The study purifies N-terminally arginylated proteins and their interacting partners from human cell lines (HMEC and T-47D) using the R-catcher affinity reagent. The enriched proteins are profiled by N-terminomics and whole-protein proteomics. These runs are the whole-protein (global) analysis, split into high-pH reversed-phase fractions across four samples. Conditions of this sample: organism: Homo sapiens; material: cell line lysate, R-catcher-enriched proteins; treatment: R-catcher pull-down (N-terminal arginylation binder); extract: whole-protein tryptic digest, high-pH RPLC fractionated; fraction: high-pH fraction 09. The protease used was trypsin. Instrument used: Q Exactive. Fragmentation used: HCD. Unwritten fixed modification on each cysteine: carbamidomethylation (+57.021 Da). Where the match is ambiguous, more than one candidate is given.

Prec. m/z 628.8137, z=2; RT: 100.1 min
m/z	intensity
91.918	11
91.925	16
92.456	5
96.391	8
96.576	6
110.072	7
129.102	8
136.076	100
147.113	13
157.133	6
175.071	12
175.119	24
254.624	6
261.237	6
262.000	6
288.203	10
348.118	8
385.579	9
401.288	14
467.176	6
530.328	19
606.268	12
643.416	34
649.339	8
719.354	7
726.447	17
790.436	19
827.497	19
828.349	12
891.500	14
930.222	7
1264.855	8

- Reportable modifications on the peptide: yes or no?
  Yes, oxidation on M5.

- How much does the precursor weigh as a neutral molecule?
  1255.613 Da, calculated as (m/z − 1.00728) × 2.

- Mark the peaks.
  immonium Y = 136.076; y5 = 643.416; y1 = 175.119; y4 = 530.328; y6 = 790.436; y7-64 = 827.497; y6-64 = 726.447; y7 = 891.500; y3 = 401.288; a2 = 175.071; y2 = 288.203; b3-18 = 348.118; b4 = 467.176

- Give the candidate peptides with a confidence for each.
  DSYTM(ox)LEILR, probability 99%

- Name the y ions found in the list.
  y1, y2, y3, y4, y5, y6 and y7.